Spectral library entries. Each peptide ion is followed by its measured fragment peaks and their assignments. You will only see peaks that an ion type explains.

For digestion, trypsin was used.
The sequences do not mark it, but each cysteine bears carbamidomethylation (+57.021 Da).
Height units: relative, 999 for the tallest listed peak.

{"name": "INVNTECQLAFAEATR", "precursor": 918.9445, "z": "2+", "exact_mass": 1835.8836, "peak_mz": [327.200,347.196,441.239,476.239,524.279,542.288,547.279,654.316,671.336,694.344,765.383,878.471,1055.461,1166.561,1609.751,1723.786,1836.879], "intensity": [39,41,40,58,48,25,127,35,48,162,166,56,21,31,114,39,999], "annotation": ["b3","y3","b4","y4","b5-H2O","b5","y5","b6-NH3","b6","y6","y7","y8","b9-NH3","y10","y14","y15","precursor"]}
Probability: 99%